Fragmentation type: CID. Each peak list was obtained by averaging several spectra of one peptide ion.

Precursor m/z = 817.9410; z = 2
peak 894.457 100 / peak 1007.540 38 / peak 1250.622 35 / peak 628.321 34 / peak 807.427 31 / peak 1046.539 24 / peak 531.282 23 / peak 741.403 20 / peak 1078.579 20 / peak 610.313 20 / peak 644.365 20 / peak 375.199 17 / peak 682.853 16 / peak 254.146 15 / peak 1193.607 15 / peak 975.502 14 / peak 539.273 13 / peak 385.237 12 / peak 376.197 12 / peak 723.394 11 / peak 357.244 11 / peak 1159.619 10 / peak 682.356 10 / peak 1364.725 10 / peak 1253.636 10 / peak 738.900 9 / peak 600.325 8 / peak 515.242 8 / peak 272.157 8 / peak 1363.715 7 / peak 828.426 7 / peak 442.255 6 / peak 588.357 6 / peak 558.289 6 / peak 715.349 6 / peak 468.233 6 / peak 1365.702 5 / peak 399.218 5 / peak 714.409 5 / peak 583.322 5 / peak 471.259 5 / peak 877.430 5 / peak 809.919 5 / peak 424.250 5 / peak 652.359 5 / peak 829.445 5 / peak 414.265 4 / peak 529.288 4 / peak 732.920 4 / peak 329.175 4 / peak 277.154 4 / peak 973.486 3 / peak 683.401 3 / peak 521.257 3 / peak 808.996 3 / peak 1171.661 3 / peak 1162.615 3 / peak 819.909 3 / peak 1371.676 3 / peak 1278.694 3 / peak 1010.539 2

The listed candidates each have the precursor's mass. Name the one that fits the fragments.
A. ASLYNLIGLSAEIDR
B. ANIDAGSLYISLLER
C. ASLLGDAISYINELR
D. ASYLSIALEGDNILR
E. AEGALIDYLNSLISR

ASLLGDAISYINELR, candidate C. In terms of matched b and y ions, the counts are 4 for A, 0 for B, 17 for C, 1 for D and 1 for E.

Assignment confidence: 0.99
Peak assignments:
  531.282 y4
  644.365 y5
  807.427 y6
  894.457 y7
  1007.540 y8
  1078.579 y9
  1193.607 y10
  1250.622 y11
  1363.715 y12
  682.356 y12++
  738.900 y13++
  272.157 b3
  385.237 b4
  442.255 b5
  628.321 b7
  741.403 b8
  828.426 b9
  877.430 y7-NH3
  254.146 b3-H2O
  424.250 b5-H2O
  539.273 b6-H2O
  610.313 b7-H2O
  723.394 b8-H2O
  973.486 b10-H2O
  357.244 a4
  414.265 a5
  600.325 a7
  277.154 internal YI
  399.218 internal LLGD
  682.853 y12++ isotope
  1364.725 y12 isotope